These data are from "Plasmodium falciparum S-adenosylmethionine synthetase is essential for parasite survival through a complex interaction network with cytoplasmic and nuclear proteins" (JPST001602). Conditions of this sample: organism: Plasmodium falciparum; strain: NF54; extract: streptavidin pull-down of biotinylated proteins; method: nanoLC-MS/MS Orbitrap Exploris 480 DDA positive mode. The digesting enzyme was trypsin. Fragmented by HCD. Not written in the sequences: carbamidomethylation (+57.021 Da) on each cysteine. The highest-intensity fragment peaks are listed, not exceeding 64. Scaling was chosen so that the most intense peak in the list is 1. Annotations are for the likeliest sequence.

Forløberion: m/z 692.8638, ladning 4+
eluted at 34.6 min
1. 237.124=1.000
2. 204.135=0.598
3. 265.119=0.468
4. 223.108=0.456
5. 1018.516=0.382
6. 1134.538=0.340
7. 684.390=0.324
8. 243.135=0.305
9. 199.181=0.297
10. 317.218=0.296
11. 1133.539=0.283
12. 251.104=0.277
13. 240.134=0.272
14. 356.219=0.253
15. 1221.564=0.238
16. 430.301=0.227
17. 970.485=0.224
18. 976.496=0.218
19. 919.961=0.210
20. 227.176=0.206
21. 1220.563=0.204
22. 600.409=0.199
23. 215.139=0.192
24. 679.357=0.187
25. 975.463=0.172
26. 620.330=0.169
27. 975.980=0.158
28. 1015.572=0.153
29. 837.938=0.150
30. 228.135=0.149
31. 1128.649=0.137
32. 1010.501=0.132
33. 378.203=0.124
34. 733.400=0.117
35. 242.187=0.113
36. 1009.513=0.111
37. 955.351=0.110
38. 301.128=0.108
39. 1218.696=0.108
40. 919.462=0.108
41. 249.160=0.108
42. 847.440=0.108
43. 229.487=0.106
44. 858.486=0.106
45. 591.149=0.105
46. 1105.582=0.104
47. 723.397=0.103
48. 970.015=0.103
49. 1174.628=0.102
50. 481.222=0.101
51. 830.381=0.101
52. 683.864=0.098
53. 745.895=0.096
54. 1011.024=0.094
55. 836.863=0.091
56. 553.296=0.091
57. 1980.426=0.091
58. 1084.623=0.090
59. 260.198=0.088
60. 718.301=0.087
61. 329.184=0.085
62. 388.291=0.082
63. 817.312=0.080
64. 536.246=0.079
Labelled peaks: y3 = 388.291 | y8 = 976.496 | y12^2+ = 723.397 | y14^2+ = 837.938 | y15^2+ = 919.462 | b2 = 265.119 | b3 = 378.203 | b5 = 620.330 | b17^2+ = 1018.516 | b17-H2O^2+ = 1009.513 | a2 = 237.124 | internal ILE = 356.219 | y15^2+ iso1 = 919.961
Candidates:
#1 TYILELPTYNDDIIKENETDLKK [98%]
Modified residues: none | Monoisotopic mass: 2767.4168 Da | Precursor mass error: +3.4 ppm | Share of listed intensity explained: 28% | Bonds covered: 9 of 22 | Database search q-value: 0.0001 | Neutral mass: 2767.426 Da